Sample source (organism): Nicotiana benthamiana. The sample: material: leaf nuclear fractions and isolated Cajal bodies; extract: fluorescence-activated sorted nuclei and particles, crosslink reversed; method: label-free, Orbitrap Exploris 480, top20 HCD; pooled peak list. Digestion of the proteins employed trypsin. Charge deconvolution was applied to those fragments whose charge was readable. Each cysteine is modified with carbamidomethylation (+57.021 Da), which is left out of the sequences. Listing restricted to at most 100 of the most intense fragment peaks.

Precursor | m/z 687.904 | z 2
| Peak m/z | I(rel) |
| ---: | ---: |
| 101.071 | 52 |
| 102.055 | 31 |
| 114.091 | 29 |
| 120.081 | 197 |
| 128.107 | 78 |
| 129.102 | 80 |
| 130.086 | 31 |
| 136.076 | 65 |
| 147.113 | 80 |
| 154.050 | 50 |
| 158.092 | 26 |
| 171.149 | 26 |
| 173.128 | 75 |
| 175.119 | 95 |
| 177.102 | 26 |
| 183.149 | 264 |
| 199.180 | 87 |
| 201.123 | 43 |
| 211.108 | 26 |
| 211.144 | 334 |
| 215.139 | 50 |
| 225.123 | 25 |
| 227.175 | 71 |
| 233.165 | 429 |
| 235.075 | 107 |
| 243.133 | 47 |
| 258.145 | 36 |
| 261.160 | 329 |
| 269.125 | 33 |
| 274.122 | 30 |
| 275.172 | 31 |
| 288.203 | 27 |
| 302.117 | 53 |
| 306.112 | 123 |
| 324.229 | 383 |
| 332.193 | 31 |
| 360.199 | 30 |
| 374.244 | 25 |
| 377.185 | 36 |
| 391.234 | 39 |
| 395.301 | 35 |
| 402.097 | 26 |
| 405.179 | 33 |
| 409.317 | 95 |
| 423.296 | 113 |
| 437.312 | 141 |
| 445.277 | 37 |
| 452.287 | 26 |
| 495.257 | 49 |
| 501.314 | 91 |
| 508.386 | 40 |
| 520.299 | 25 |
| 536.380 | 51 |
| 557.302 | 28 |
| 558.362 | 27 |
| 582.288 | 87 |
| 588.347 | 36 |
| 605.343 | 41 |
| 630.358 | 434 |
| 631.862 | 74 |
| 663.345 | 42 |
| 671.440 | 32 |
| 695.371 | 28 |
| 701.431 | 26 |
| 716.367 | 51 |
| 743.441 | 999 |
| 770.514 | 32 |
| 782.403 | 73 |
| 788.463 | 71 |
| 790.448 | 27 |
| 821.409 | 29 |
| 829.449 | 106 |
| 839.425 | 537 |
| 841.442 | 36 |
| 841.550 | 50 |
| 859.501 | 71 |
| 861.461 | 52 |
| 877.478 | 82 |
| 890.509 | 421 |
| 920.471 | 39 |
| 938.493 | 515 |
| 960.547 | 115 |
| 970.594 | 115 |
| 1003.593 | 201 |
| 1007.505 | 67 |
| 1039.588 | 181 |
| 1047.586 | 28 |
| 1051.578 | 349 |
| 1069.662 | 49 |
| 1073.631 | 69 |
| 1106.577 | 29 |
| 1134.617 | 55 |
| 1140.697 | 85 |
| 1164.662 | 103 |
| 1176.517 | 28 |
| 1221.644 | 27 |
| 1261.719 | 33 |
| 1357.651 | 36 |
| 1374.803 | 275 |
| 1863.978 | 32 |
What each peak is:
101.071 imm(Q)
129.102 y1-H2O
130.086 y1-NH3
136.076 imm(Y)
147.113 y1
183.149 a2
211.144 b2
258.145 y2-NH3
275.172 y2
324.229 b3
409.317 a4
423.296 PLLV internal
437.312 b4
495.257 y4
508.386 a5
536.380 b5
582.288 y5
695.371 y6
782.403 y7
821.409 y8-H2O
839.425 y8
938.493 y9
1051.578 y10
1164.662 y11
1261.719 y12
1374.803 precursor
Possible sequences: {"LPLLVGSLSGYQK": "99%"}
Modified residues: none | Chemical formula: C64H107N15O18 | Calculated mass: 1373.7919 Da | Bonds covered: 11 of 12 | Precursor neutral mass: 1373.793 Da | Order not fixed by the main ion series: G10-Y11